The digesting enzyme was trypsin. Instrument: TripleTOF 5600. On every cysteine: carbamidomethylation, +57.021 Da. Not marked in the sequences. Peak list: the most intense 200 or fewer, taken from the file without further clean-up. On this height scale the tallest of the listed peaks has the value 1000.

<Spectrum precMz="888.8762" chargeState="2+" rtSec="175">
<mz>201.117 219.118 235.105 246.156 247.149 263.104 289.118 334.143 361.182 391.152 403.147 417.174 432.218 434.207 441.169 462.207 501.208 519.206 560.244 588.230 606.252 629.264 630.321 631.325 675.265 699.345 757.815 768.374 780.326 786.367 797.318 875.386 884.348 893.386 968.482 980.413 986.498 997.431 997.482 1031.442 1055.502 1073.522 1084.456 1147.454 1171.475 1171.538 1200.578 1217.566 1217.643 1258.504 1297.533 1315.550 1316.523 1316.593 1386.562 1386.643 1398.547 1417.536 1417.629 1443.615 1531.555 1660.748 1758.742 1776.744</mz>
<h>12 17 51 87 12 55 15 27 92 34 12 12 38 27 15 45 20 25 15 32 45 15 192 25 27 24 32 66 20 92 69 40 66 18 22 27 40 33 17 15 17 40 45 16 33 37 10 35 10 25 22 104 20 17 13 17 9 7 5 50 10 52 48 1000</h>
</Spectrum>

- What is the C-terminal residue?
  Arginine, written R.

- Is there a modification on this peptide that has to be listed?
  Yes. What should be reported: phosphorylation on S12.

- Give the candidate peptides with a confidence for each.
  * DFAGAGSSSLSS(+79.97)PTADAR | 99%

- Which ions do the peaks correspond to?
  y2 246.156
y3 361.182
y4 432.218
y6 630.321
y7 797.318
y8 884.348
y9 997.431
y10 1084.456
y11 1171.475
y12 1258.504
y13 1315.550
y14 1386.562
y15 1443.615
y16++ 757.815
b2 263.104
b3 334.143
b5 462.207
b7 606.252
b9 780.326
b10 893.386
b11 980.413
y7-H3PO4 699.345
y8-H3PO4 786.367
y10-H3PO4 986.498
y11-H3PO4 1073.522
y13-H3PO4 1217.566
y13-H2O 1297.533
b6-H2O 501.208
b7-H2O 588.230
b8-H2O 675.265
b10-H2O 875.386
b15-H2O 1398.547
a2 235.105
precursor 1776.744
y6 M+1 631.325